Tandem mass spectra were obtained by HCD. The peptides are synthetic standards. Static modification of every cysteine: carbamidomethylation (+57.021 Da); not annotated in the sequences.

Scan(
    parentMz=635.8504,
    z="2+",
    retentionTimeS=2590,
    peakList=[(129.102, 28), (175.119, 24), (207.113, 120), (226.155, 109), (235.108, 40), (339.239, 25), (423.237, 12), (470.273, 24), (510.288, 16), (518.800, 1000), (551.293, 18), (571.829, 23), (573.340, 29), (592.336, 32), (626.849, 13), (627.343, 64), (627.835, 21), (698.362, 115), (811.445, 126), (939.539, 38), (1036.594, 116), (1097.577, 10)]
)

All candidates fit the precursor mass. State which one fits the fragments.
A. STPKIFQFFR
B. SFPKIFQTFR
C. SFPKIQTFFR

B, SFPKIFQTFR.

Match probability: 0.99
Fragment ions: y(1) +R at 175.12, y(3) +TF at 423.24, y(4) +Q at 551.29, y(5) +F at 698.36, y(6) +I at 811.45, y(7) +K at 939.54, y(7)++ at 470.27, y(8) +P at 1036.59, y(8)++ at 518.80, y(9)++ +F at 592.34, b(2) +SF at 235.11, b(5) +PKI at 573.34, y(8)-NH3++ at 510.29, a(2) at 207.11, p-H2O++ at 626.85, p-NH3++ at 627.34, internal PK at 226.16, internal PKI at 339.24